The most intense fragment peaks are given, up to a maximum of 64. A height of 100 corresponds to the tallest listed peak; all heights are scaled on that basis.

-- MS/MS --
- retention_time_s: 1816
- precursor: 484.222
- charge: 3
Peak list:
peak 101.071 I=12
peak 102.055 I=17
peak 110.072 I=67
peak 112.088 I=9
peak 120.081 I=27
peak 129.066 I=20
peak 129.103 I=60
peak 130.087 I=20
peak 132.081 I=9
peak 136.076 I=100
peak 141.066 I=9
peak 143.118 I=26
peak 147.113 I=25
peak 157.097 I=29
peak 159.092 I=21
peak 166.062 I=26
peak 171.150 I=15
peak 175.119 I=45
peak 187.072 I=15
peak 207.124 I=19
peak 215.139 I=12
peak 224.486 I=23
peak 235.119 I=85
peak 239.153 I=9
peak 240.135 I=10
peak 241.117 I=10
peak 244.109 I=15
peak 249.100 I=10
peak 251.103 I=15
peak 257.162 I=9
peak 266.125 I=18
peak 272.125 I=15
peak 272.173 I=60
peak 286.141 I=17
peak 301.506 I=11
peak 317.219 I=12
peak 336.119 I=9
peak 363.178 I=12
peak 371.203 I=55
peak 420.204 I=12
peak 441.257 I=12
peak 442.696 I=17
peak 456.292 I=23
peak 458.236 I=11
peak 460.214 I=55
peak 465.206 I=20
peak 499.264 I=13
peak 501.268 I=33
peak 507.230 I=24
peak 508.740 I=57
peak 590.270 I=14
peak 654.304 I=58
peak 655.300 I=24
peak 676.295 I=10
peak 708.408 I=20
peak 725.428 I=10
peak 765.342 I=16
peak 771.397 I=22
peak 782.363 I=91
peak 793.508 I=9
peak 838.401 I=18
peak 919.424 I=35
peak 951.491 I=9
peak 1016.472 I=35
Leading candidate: VGDYPHQFSGGMR 99%
Modified residues: none
Chemical formula: C63H91N19O19S
Cleavages seen: 11 of 12
Neutral mass: 1449.644 Da
Stretches of unproven order: G11-M12
Interpreted peaks: 101.071 Imm-Q; 110.072 Imm-H; 112.088 Imm-R-NH3; 120.081 Imm-F; 129.103 a2; 136.076 Imm-Y; 157.097 b2; 175.119 y1; 207.124 int(PH-CO); 235.119 int(PH); 266.125 int(HQ); 272.125 b3; 336.119 int(GDY); 363.178 y3; 420.204 y4; 460.214 y8 2+; 507.230 y5; 508.740 y9 2+; 590.270 y10 2+; 654.304 y6; 676.295 y12 2+; 765.342 y7-NH3; 782.363 y7; 919.424 y8; 1016.472 y9

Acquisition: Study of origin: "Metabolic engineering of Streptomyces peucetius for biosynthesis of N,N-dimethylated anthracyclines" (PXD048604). Organism: Streptomyces peucetius subsp. caesius. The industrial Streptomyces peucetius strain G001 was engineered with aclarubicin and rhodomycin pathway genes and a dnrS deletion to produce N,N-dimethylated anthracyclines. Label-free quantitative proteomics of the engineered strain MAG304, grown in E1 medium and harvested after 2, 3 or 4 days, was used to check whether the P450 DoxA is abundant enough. The digest was prepared with trypsin. MS instrument: Q Exactive HF | fragmentation: HCD.